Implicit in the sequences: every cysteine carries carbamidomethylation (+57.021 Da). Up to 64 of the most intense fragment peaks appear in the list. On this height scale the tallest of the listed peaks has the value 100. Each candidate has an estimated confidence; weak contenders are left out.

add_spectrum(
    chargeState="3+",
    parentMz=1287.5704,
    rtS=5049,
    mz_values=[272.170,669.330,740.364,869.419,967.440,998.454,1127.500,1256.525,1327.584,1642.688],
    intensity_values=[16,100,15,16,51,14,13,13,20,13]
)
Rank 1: AVAEDPQQQPADDGEQLLQGQDEAAEEEEAPEGNPR
ID confidence: probable, 90%
Modified residues: none; Chemical formula: C157H242N46O68; Theoretical neutral mass: 3859.6893 Da; Error: +0.0 ppm; Intensity explained: 100%; Bonds covered: 10 of 35; Organism: Chlamydomonas reinhardtii; Precursor neutral mass: 3859.689 Da
Assignments:
mz,ion
272.170,y2
669.330,y6
740.364,y7
869.419,y8
967.440,b9
998.454,y9
1127.500,y10
1256.525,y11
1327.584,y12
1642.688,y15

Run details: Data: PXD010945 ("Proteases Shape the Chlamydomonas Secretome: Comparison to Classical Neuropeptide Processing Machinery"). The sample was prepared from Chlamydomonas reinhardtii. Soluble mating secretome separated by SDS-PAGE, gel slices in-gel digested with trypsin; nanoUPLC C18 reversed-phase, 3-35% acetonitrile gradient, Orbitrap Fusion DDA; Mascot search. Experimental condition: material: soluble secretome of mating gametes; extract: SDS-PAGE gel slice, tryptic digest. Digest: trypsin. The measurements were made on Orbitrap Fusion.